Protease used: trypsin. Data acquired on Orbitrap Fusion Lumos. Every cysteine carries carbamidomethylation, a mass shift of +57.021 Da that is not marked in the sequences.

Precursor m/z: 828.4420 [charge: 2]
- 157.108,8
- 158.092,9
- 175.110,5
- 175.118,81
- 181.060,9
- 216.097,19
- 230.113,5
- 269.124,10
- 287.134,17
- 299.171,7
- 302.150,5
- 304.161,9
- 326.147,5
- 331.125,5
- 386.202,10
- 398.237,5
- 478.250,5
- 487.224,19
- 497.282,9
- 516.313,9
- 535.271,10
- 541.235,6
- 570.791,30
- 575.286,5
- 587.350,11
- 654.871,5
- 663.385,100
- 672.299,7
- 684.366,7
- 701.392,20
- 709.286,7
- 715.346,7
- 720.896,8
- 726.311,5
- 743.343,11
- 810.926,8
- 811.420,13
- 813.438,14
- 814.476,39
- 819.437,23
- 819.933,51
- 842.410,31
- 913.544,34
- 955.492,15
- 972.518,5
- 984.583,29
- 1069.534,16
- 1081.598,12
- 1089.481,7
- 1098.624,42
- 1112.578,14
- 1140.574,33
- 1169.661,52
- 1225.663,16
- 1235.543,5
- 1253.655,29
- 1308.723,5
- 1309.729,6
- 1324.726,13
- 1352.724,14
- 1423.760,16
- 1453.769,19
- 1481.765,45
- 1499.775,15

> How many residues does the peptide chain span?
It contains 15 residues.

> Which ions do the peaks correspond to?
175.118  y1
304.161  y2
516.313  y4
587.350  y5
701.392  y6
814.476  y7
913.544  y8
984.583  y9
1098.624  y10
1169.661  y11
663.385  y12++
720.896  y13++
216.097  b2
331.125  b3
487.224  b4
672.299  b6
743.343  b7
842.410  b8
955.492  b9
478.250  b9++
1069.534  b10
535.271  b10++
1140.574  b11
570.791  b11++
1253.655  b12
1352.724  b13
1481.765  b14
157.108  y1-H2O
158.092  y1-NH3
287.134  y2-NH3
386.202  y3-NH3
684.366  y6-NH3
1081.598  y10-NH3
654.871  y12-NH3++
1423.760  y13-NH3
541.235  b5-NH3
726.311  b7-NH3
715.346  a7
1112.578  a11
1225.663  a12
1324.726  a13
1453.769  a14
819.437  p-H2O++
819.933  p-NH3++
299.171  int LNA
398.237  int NAVL

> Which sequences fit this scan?
SQDRANAVLNALVER
Match probability: 0.99
Alternatives: n/a

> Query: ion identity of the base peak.
The signal at m/z 663.385 corresponds to y12++, namely the last 12 residues (RANAVLNALVER), charge 2+.